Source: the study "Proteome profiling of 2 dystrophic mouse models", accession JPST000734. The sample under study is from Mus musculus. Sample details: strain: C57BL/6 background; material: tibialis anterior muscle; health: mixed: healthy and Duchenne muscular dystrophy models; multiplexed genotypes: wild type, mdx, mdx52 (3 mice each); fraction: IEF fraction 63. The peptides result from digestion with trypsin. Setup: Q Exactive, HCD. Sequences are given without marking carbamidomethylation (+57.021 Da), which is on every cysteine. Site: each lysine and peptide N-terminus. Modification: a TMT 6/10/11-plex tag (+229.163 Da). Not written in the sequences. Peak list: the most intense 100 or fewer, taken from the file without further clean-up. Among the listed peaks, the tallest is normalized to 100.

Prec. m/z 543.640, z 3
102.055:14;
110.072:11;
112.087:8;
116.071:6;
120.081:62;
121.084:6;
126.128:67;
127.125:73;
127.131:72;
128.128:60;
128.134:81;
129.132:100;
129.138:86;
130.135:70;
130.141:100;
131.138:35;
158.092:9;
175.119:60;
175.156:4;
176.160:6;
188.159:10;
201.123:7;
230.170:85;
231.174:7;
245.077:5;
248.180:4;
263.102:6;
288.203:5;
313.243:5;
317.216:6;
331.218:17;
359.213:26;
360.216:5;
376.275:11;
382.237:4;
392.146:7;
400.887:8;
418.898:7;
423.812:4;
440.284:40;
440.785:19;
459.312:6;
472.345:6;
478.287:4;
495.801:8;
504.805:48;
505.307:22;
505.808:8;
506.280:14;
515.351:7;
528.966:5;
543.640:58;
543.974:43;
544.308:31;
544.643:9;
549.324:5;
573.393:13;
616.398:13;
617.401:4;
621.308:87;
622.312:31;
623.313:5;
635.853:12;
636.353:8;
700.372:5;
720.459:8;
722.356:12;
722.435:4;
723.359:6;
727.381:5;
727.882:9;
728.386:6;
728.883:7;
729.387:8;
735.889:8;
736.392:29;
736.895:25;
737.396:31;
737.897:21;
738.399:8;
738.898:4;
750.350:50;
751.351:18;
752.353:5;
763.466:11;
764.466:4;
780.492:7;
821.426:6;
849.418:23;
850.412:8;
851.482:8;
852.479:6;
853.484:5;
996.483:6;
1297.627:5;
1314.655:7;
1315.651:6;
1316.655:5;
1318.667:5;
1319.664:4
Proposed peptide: EFDEVFTKR
Certainty: 0.99
Chemical formula: C69[13C]8H119N15[15N]2O21; Calculated mass: 1627.8976 Da; Share of listed intensity explained: 83%; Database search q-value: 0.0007; Protein: Coiled-coil domain-containing protein 117 (Ccdc117, Q6PB51); Species: Mus musculus; Observed mass: 1627.898 Da; Residues whose order the peaks leave open: T7-K8
Labelled peaks: 175.119 y1 +R, 317.216 y3(2+) +TK, 780.492 y4 +F, 440.284 y5(2+) +V, 504.805 y6(2+) +E, 635.853 y8(2+) +FD, 359.213 b1 +E, 506.280 b2 +F, 621.308 b3 +D, 750.350 b4 +E, 849.418 b5 +V, 996.483 b6 +F, 158.092 y1-NH3, 515.351 y2-NH3, 616.398 y3-NH3, 763.466 y4-NH3, 382.237 y4-NH3(2+), 495.801 y6-H2O(2+), 331.218 a1, 478.287 a2, 722.356 a4, 821.426 a5, 543.640 p(3+), 245.077 int(DE), 263.102 int(FD), 392.146 int(FDE), 459.312 int(TK), 102.055 imm E, 112.087 imm R-NH3, 120.081 imm F, 230.170 intact tag, 126.128 tag reporter, 127.125 tag reporter, 127.131 tag reporter, 128.128 tag reporter, 128.134 tag reporter, 129.132 tag reporter, 129.138 tag reporter, 130.135 tag reporter, 130.141 tag reporter, 131.138 tag reporter, 121.084 imm F 13C, 231.174 intact tag 13C, 360.216 b1 13C, 440.785 y5(2+) 13C, 505.307 y6(2+) 13C, 505.808 y6(2+) 13C2, 543.974 p(3+) 13C, 544.308 p(3+) 13C2, 544.643 p(3+) 13C3, 617.401 y3-NH3 13C, 622.312 b3 13C, 623.313 b3 13C2, 636.353 y8(2+) 13C, 723.359 a4 13C, 751.351 b4 13C, 752.353 b4 13C2, 764.466 y4-NH3 13C